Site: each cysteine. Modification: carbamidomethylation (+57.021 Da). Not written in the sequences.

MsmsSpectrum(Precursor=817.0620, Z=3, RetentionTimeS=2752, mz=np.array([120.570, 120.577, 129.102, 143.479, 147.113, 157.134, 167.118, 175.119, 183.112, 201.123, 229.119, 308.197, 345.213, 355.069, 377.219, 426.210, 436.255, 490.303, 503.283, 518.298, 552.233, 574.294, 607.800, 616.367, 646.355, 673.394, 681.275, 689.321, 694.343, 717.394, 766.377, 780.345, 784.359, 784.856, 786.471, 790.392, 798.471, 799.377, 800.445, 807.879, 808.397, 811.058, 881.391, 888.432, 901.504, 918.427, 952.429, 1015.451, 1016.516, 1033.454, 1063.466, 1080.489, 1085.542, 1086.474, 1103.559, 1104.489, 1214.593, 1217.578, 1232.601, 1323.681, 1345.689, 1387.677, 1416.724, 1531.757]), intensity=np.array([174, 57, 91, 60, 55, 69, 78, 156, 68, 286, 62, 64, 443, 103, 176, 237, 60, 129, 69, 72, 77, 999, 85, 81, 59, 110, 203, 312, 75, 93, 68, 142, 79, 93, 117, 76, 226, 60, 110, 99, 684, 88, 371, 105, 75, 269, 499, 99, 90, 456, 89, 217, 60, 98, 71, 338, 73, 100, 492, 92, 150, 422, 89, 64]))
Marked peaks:
175.119	y1+
574.294	y5+
689.321	y6+
918.427	y8+
1033.454	y9+
1104.489	y10+
1217.578	y11+
673.394	b7+
786.471	b8+
901.504	b9+
1103.559	b11+
1232.601	b12+
1345.689	b13+
1416.724	b14+
1531.757	b15+
766.377	b15++
799.377	y7-H2O+
1015.451	y9-H2O+
1086.474	y10-H2O+
1085.542	b11-H2O+
1214.593	b12-H2O+
607.800	b12-H2O++
811.058	precursor-H2O+++
183.112	TV-H2O internal
201.123	TV internal
229.119	LD internal
Possible sequences: {"KSTVGSILDDSELADTQDPSTNR": 0.99}
PTMs: none; Formula: C99H165N29O43; Monoisotopic mass: 2448.1616 Da; Error: +1.0 ppm; Intensity explained: 45%; Bonds covered: 11 of 22; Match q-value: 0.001; Protein match: Condensin complex subunit capg-1 (capg-1, G5EFJ4); Measured neutral mass: 2448.164 Da; Order taken from the database: K1-I7, D10-S11, T16-Q17, P19-N22

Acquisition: The sample under study is from Caenorhabditis elegans. The sample: treatment: BS3 cross-linking; dose: 0.5 mM BS3; extract: in-gel trypsin digest of cross-linked bands. Protease for the digest: trypsin. The spectra were recorded on Orbitrap Ascend.